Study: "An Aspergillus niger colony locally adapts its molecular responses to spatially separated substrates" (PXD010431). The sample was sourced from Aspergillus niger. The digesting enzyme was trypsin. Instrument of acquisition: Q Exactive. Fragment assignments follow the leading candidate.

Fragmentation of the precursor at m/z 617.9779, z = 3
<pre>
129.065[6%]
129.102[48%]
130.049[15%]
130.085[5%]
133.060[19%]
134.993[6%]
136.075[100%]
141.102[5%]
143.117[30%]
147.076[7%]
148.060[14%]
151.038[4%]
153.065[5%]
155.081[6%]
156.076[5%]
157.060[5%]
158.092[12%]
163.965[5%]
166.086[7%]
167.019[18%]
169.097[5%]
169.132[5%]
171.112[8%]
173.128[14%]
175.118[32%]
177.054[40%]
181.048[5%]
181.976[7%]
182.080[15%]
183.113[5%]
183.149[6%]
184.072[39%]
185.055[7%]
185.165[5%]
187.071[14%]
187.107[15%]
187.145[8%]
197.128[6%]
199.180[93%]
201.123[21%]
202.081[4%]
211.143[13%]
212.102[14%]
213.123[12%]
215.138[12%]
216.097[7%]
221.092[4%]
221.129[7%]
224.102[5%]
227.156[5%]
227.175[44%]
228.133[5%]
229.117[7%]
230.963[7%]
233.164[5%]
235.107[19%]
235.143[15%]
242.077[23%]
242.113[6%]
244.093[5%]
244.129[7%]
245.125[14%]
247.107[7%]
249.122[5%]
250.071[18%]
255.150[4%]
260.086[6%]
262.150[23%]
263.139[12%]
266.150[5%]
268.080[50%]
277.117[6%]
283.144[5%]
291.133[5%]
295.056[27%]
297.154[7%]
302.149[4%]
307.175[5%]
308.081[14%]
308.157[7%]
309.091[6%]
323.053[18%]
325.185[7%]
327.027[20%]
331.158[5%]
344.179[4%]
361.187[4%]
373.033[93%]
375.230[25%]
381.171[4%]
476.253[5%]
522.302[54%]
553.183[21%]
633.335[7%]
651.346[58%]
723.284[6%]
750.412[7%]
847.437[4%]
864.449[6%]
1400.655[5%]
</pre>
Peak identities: 175.118 y1, 262.150 y2, 375.230 y3, 522.302 y4, 651.346 y5, 750.412 y6, 864.449 y7, 212.102 b2, 325.185 b3, 158.092 y1-NH3, 245.125 y2-NH3, 633.335 y5-H2O, 307.175 b3-H2O, 308.157 b3-NH3, 136.075 Y immonium
Top candidate: NPLKGYGEENVEFISR (confidence 99%)
Mods: none
Explained intensity: 25%
Bond coverage: 9 of 15
Peptide ends: one end was not made by the enzyme